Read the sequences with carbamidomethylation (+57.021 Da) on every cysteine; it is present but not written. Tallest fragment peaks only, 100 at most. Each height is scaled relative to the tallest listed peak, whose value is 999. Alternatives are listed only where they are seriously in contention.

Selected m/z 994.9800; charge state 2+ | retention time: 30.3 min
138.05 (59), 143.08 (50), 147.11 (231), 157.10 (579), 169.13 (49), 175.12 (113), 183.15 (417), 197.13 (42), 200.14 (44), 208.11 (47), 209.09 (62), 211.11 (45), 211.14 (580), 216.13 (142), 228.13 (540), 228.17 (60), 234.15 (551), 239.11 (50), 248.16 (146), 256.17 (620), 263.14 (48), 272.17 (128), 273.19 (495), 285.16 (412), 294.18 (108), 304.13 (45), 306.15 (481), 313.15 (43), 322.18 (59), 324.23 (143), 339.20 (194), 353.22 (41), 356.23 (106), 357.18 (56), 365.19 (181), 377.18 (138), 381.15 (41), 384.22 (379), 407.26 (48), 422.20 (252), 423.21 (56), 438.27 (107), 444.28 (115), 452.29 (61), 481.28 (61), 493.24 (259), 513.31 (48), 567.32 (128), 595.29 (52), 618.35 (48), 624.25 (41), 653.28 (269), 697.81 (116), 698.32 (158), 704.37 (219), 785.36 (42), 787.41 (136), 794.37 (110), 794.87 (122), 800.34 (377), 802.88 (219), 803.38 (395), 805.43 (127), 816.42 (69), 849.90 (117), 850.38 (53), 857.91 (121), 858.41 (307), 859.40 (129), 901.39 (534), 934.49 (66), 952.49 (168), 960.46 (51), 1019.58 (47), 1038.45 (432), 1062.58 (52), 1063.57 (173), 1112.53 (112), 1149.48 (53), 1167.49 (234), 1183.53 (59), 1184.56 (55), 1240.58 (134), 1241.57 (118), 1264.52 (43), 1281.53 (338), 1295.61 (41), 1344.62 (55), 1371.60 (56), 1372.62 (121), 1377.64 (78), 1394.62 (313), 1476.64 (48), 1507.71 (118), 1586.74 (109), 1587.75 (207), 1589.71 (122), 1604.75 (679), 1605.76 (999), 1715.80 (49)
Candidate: VGVQPILNEHTFCAGMSK at M+1
Conf.: 80%
Could also be: VGVQ(deam)PILNEHTFCAGMSK (confidence 10%)
Deamidation and a 13C precursor both add about 1 Da.
Measured neutral mass: 1987.945 Da (M+1 peak)
Labelled peaks, taking the likeliest candidate: 147.11 [y1]; 157.10 [b2]; 183.15 [int PI-28]; 200.14 [int VQ-28]; 211.14 [int PI]; 216.13 [y2-18]; 228.13 [int VQ]; 228.17 [a3]; 234.15 [y2]; 239.11 [int HT]; 256.17 [b3]; 285.16 [int GVQ]; 324.23 [int PIL]; 339.20 [int QPI]; 356.23 [a4]; 357.18 [int LNE]; 365.19 [y3]; 381.15 [int NEH]; 384.22 [b4]; 422.20 [y4]; 438.27 [int VQPI]; 452.29 [int QPIL]; 481.28 [b5]; 493.24 [y5]; 567.32 [int PILNE]; 653.28 [y6]; 697.81 [y12^2+]; 698.32 [y12^2+ M+1]; 704.37 [int PILNEH]; 794.37 [y14-17^2+]; 794.87 [y14-17^2+ M+1]; 800.34 [y7]; 802.88 [y14^2+]; 803.38 [y14^2+ M+1]; 857.91 [y15-18^2+]; 858.41 [y15-17^2+]; 901.39 [y8]; 1038.45 [y9]; 1149.48 [y10-18]; 1167.49 [y10]; 1281.53 [y11]; 1394.62 [y12]; 1507.71 [y13]; 1586.74 [y14-18]; 1587.75 [y14-18 M+1]; 1604.75 [y14]; 1605.76 [y14 M+1]; 1715.80 [y15-17]

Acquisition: Derived from Homo sapiens. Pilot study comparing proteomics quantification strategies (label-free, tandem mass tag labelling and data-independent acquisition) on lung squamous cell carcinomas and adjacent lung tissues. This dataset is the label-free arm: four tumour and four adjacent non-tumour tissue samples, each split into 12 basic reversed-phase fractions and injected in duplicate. Recorded for this sample: material: lung tissue; clinical group: lung squamous cell carcinoma tumor; method: label-free LC-MS/MS, Q Exactive, basic reversed-phase fractionation; fraction: bRPLC fraction 03. How were the ions fragmented? By HCD.